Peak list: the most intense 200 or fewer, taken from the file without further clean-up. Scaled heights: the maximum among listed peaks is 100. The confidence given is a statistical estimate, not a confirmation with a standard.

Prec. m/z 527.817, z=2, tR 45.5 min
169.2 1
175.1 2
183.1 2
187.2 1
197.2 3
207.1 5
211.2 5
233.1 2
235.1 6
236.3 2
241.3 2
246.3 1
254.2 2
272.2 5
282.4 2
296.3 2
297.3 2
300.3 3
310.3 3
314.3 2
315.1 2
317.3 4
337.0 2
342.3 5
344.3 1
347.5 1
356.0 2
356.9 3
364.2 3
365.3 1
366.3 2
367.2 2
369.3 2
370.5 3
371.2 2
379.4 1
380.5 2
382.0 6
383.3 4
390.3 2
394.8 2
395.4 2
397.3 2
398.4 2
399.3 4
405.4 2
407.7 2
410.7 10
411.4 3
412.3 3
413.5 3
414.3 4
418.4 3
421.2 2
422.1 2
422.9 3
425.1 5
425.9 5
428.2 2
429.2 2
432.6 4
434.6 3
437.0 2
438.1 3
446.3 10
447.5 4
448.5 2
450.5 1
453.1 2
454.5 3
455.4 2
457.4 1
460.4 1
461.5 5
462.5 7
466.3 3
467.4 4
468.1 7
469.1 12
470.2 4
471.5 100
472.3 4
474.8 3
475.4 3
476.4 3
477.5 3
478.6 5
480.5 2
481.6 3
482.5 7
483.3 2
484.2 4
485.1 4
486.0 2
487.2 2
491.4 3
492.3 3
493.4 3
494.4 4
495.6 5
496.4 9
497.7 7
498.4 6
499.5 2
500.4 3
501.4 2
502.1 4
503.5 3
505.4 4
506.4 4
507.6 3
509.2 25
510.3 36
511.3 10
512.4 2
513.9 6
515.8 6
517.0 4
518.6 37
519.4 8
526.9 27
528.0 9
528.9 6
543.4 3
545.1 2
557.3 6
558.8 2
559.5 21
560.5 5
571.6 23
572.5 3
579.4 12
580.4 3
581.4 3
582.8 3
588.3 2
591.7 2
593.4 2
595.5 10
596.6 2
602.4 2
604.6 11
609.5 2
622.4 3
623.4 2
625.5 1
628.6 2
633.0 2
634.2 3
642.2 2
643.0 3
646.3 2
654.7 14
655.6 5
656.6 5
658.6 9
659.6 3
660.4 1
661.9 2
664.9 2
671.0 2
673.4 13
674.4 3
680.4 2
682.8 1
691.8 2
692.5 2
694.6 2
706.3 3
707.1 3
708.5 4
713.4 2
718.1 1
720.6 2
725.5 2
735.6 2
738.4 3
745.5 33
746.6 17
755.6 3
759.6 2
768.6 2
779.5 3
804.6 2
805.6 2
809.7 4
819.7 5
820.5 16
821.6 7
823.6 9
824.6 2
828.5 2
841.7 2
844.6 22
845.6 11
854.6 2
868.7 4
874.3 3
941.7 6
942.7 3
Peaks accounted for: 317.3 -> y3 +AAR, 446.3 -> y4 +E, 559.5 -> y5 +L, 658.6 -> y6 +V, 745.5 -> y7 +S, 844.6 -> y8 +V, 941.7 -> y9 +P, 471.5 -> y9^2+, 211.2 -> b2 +IP, 310.3 -> b3 +V, 496.4 -> b5 +SV, 609.5 -> b6 +L, 809.7 -> b8 +EA, 300.3 -> y3-NH3, 518.6 -> p-H2O^2+, 560.5 -> y5 M+1, 659.6 -> y6 M+1, 746.6 -> y7 M+1, 845.6 -> y8 M+1, 942.7 -> y9 M+1
Top hit: IPVSVLEAAR [99%]
PTMs: none
Elemental formula: C47H83N13O14
Bonds covered: 8 of 9
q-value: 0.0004
Taxon: Butyrivibrio fibrisolvens

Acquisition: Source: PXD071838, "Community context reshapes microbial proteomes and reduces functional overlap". The sample was digested using trypsin. The spectra were recorded with CID fragmentation. Fragment tolerance: 0.5 m/z.